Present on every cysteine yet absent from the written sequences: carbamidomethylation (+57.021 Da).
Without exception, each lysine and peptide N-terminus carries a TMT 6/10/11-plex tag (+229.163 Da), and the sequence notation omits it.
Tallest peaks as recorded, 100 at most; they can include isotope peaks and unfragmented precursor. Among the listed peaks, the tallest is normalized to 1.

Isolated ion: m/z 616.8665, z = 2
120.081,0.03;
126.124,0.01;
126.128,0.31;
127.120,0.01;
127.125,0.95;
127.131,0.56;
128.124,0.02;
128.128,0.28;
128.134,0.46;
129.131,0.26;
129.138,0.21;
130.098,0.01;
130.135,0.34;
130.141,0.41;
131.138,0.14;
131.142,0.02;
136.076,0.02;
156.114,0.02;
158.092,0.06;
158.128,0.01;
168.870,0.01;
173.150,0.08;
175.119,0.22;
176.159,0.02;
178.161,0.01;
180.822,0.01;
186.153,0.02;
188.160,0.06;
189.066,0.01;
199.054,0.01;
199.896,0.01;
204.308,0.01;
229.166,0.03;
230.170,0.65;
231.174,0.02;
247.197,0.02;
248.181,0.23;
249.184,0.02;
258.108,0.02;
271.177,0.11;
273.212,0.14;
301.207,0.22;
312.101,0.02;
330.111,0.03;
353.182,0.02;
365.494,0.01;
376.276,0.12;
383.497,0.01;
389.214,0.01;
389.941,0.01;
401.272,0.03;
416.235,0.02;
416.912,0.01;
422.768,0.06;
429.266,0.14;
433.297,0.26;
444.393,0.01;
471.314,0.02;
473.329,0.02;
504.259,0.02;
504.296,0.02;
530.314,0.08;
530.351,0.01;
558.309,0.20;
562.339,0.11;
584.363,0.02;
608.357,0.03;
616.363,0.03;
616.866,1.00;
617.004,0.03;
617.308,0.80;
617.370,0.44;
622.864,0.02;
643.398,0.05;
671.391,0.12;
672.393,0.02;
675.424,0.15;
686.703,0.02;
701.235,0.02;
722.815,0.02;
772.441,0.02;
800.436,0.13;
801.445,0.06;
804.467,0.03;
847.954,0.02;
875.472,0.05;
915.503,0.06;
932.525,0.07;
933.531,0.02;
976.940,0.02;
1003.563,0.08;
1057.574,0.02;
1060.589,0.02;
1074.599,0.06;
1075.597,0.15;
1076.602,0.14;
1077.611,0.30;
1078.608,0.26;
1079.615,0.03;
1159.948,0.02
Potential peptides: {"AQELEGK": 0.99}
Elemental formula: C48[13C]8H95N11[15N]2O17
Intensity explained: 70%
Species: Homo sapiens
Measured neutral mass: 1231.718 Da
Order not fixed by the main ion series: none
Annotation: 616.87 prec^2+, 127.13 tag reporter, 230.17 whole tag, 127.13 tag reporter, 128.13 tag reporter, 617.37 prec^2+ isotope, 130.14 tag reporter, 130.14 tag reporter, 126.13 tag reporter, 128.13 tag reporter, 129.13 tag reporter, 433.30 y(2), 301.21 b(1), 129.14 tag reporter, 558.31 b(3), 675.42 y(4), 131.14 tag reporter, 273.21 a(1), 429.27 b(2), 800.44 b(5), 376.28 y(1), 671.39 b(4), 562.34 y(3), 530.31 a(3), 932.53 y(6), 801.45 b(5) isotope, 915.50 y(6)-NH3, 643.40 a(4), 804.47 y(5), 608.36 prec-NH3^2+, 401.27 a(2), 231.17 whole tag isotope, 933.53 y(6) isotope, 772.44 a(5), 672.39 b(4) isotope, 131.14 tag reporter, 128.12 tag reporter, 126.12 tag reporter, 127.12 tag reporter

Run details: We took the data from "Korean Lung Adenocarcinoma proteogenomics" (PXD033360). Sample: Homo sapiens. Experimental condition: material: lung tissue; clinical group: never-smoker lung adenocarcinoma without EGFR or ALK alteration; extract: tryptic peptides, high-pH reversed-phase fraction, global proteome; fraction: 4. Proteins were subjected to digestion with trypsin. The measurements used Q Exactive as the mass spectrometer and HCD for fragmentation.